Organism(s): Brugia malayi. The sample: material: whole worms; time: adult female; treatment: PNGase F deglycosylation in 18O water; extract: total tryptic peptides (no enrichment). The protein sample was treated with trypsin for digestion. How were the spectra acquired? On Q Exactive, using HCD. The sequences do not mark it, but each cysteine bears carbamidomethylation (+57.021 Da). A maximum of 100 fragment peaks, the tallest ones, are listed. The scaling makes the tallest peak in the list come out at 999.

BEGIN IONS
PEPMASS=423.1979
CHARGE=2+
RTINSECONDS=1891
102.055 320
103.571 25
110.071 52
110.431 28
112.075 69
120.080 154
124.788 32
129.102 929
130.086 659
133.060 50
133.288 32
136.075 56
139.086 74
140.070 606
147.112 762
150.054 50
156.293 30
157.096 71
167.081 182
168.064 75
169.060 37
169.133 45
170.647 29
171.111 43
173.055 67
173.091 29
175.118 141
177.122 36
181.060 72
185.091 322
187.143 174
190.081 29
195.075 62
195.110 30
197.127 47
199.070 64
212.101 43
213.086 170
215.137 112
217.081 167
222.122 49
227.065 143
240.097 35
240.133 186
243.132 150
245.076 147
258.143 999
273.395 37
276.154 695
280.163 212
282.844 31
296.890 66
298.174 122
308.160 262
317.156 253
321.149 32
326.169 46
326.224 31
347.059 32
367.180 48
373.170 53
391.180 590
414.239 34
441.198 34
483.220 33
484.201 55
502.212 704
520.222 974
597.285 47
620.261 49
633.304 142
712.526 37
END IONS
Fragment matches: 147.112 = y1+, 276.154 = y2+, 391.180 = y3+, 520.222 = y4+, 633.304 = y5+, 317.156 = y5++, 213.086 = b2+, 326.169 = b3+, 129.102 = y1-H2O+, 130.086 = y1-NH3+, 258.143 = y2-H2O+, 373.170 = y3-H2O+, 502.212 = y4-H2O+, 195.075 = b2-H2O+, 308.160 = b3-H2O+, 185.091 = a2+, 298.174 = a3+, 187.143 = internal TI-CO, 197.127 = internal TI-H2O, 215.137 = internal TI, 217.081 = internal ED-CO, 227.065 = internal ED-H2O, 243.132 = internal IE, 245.076 = internal ED, 102.055 = E immonium
Likeliest peptide: [Gln->pyro-Glu]-QTIEDEK, near certain
Modified residues: cyclisation to pyroglutamate on the N-terminus; Monoisotopic mass: 844.3814 Da; Precursor error: -0.2 ppm; Intensity explained: 73%; Backbone bonds with an ion: 5 of 6; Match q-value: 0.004; Measured neutral mass: 844.381 Da; Residues whose order the peaks leave open: Q1-T2